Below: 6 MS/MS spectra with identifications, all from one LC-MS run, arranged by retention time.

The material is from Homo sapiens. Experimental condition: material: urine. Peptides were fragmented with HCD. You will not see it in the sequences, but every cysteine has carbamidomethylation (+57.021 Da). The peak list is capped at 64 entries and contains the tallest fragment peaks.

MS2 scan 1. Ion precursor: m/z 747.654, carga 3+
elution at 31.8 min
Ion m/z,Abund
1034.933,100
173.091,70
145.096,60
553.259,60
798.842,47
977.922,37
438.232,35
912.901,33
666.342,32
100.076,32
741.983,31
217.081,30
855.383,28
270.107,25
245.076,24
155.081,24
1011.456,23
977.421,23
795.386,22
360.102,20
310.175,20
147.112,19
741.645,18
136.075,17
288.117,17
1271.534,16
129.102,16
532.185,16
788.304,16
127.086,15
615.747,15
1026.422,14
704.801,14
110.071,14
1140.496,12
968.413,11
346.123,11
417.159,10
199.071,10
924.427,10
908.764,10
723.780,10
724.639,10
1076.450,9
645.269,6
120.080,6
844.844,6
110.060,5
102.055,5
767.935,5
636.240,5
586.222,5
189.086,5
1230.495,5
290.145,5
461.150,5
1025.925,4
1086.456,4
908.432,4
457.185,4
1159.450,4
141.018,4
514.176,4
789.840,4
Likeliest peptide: ATDEDITSHMESEELN(deam)GAYK
Match confidence: 99%
Peak annotations:
147.11,y1
310.18,y2
438.23,y4
553.26,y5
666.34,y6
795.39,y7
924.43,y8
1011.46,y9
1140.50,y10
1271.53,y11
704.80,y12++
798.84,y14++
855.38,y15++
912.90,y16++
977.42,y17++
1034.93,y18++
173.09,b2
288.12,b3
417.16,b4
532.19,b5
645.27,b6
1230.50,b11
615.75,b11++
723.78,b13++
788.30,b14++
844.84,b15++
129.10,y1-H2O
789.84,y14-H2O++
968.41,y17-H2O++
1025.93,y18-H2O++
1026.42,y18-NH3++
1076.45,y19-H2O++
155.08,b2-H2O
270.11,b3-H2O
514.18,b5-H2O
145.10,a2
741.65,parent-H2O+++
189.09,int(TS)
199.07,int(TD-H2O)
217.08,int(TD)
245.08,int(DE)
346.12,int(TDE)
360.10,int(DED)
457.19,int(TSHM)
461.15,int(TDED)
102.06,imm E
110.07,imm H
136.08,imm Y
741.98,parent-H2O+++ M+1
977.92,y17++ M+1

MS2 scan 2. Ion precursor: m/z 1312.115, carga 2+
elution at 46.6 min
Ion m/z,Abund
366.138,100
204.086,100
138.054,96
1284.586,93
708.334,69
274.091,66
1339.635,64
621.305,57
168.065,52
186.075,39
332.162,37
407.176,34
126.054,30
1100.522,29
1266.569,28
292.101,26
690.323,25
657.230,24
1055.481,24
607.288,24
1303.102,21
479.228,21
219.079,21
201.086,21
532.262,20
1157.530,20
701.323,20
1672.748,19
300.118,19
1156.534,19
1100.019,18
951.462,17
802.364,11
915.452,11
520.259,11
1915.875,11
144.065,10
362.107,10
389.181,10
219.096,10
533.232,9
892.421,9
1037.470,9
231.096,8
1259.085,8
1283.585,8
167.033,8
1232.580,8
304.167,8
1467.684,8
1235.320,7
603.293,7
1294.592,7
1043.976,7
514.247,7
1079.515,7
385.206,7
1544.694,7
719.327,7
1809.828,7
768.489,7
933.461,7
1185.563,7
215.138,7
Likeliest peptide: M(ox)ALFQTPSYTQPYQGSSVTLSTEA
Match confidence: 99%
Peak annotations:
219.10,y2
407.18,y4
520.26,y5
621.31,y6
951.46,y10
1079.52,y11
1339.64,y13
1467.68,y14
1915.88,y18
219.08,b2
332.16,b3
479.23,b4
607.29,b5
708.33,b6
892.42,b8
1055.48,b9
1156.53,b10
1284.59,b11
1544.69,b13
1672.75,b14
201.09,y2-H2O
603.29,y6-H2O
690.32,b6-H2O
1037.47,b9-H2O
1266.57,b11-H2O
304.17,a3
1303.10,parent-H2O++
215.14,int(TL)
231.10,int(TE)
389.18,int(QPY)
533.23,int(PYQGS)
1157.53,b10 M+1

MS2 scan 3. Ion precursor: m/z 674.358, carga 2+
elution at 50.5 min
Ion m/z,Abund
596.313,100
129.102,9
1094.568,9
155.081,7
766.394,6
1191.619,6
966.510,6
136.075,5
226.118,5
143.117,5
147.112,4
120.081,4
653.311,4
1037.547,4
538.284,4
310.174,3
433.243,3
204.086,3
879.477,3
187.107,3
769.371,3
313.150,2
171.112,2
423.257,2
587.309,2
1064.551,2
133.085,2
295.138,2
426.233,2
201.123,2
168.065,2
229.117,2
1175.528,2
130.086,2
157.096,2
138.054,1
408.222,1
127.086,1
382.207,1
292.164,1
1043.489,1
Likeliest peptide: GVPGASLLDDLYK
Match confidence: 99%
Peak annotations:
147.11,y1
310.17,y2
423.26,y3
538.28,y4
653.31,y5
766.39,y6
879.48,y7
966.51,y8
1037.55,y9
1094.57,y10
1191.62,y11
596.31,y11++
157.10,b2
382.21,b5
130.09,y1-NH3
292.16,y2-H2O
587.31,y11-H2O++
129.10,a2
127.09,int(PG-CO)
155.08,int(PG)
201.12,int(SL)
226.12,int(PGA)
229.12,int(LD)
313.15,int(PGAS)
426.23,int(PGASL)
136.08,imm Y

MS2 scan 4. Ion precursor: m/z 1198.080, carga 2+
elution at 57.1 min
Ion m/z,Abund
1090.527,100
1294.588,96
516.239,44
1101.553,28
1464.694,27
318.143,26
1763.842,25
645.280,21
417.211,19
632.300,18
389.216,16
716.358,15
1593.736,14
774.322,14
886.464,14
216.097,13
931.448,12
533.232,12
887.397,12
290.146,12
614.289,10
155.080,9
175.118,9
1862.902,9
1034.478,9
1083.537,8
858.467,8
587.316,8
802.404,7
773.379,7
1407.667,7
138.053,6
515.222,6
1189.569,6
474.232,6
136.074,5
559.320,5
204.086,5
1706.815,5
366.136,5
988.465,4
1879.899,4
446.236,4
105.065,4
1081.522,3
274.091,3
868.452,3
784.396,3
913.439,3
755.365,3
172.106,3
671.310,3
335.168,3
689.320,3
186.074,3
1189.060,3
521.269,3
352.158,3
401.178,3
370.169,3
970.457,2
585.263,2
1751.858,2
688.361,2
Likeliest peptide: SQPGYVGLEGLPYFLEEPEDR
Match confidence: 99%
Peak annotations:
175.12,y1
290.15,y2
516.24,y4
645.28,y5
774.32,y6
1034.48,y8
1294.59,y10
1407.67,y11
1464.69,y12
1593.74,y13
1706.82,y14
1763.84,y15
1862.90,y16
1090.53,y19++
216.10,b2
370.17,b4
533.23,b5
632.30,b6
689.32,b7
802.40,b8
931.45,b9
988.47,b10
1101.55,b11
1879.90,b17
401.18,y3-H2O
1081.52,y19-H2O++
352.16,b4-H2O
515.22,b5-H2O
614.29,b6-H2O
671.31,b7-H2O
784.40,b8-H2O
913.44,b9-H2O
970.46,b10-H2O
1083.54,b11-H2O
1189.06,parent-H2O++
155.08,int(PG)
318.14,int(PGY)
417.21,int(PGYV)
474.23,int(PGYVG)
587.32,int(PGYVGL)
136.07,imm Y
1189.57,parent-H2O++ M+1

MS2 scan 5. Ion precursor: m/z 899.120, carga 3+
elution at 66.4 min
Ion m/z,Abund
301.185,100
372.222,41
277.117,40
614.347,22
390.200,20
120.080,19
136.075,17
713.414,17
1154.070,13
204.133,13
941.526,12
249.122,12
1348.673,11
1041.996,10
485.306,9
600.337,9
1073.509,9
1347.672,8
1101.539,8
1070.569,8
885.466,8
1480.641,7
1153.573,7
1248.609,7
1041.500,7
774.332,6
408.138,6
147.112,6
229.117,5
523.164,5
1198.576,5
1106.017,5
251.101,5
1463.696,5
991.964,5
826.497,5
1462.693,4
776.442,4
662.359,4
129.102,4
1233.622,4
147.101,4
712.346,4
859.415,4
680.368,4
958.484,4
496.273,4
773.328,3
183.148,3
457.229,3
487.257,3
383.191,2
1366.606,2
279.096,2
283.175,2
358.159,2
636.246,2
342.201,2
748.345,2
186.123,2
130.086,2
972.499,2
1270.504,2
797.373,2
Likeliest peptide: FEIPIN(deam)GLSEFVDYEDLVELAPGK
Match confidence: 99%
Peak annotations:
147.11,y1
204.13,y2
301.19,y3
372.22,y4
485.31,y5
614.35,y6
713.41,y7
826.50,y8
941.53,y9
1070.57,y10
1233.62,y11
1153.57,y21++
277.12,b2
390.20,b3
487.26,b4
600.34,b5
885.47,b8
972.50,b9
1101.54,b10
1248.61,b11
1347.67,b12
1462.69,b13
129.10,y1-H2O
130.09,y1-NH3
186.12,y2-H2O
283.18,y3-H2O
249.12,a2
229.12,int(IN(deam))
251.10,int(DY-CO)
279.10,int(DY)
342.20,int(LVE)
358.16,int(EDL)
383.19,int(PIN(deam)G)
408.14,int(DYE)
457.23,int(EDLV)
496.27,int(PIN(deam)GL)
523.16,int(DYED)
120.08,imm F
136.08,imm Y
1154.07,y21++ M+1
1348.67,b12 M+1
1463.70,b13 M+1

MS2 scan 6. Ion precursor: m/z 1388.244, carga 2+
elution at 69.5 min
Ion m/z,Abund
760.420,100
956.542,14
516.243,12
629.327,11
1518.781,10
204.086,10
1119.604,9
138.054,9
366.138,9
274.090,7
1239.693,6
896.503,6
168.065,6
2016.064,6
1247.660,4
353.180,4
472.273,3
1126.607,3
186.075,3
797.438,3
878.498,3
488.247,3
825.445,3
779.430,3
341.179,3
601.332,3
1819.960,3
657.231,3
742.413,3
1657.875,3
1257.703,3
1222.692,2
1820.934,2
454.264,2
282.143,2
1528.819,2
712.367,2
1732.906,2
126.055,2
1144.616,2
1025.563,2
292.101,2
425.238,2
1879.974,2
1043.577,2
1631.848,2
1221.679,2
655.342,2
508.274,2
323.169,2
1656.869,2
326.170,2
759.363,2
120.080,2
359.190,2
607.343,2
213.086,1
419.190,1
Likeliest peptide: AISSLPDIVFTIN(deam)GVQYPVPPSAYIL
Match confidence: 90%
Peak annotations:
760.42,y7
956.54,y9
1119.60,y10
1247.66,y11
1518.78,y14
1631.85,y15
1732.91,y16
1879.97,y17
359.19,b4
472.27,b5
797.44,b8
896.50,b9
1043.58,b10
1144.62,b11
1257.70,b12
1528.82,b15
1656.87,b16
2016.06,b19
742.41,y7-H2O
341.18,b4-H2O
454.26,b5-H2O
779.43,b8-H2O
878.50,b9-H2O
1025.56,b10-H2O
1126.61,b11-H2O
1239.69,b12-H2O
213.09,int(PD)
282.14,int(PPS)
326.17,int(LPD)
353.18,int(PPSA)
419.19,int(PSAY)
425.24,int(PDIV)
488.25,int(VQYP)
516.24,int(PPSAY)
629.33,int(PPSAYI)
120.08,imm F
1657.88,b16 M+1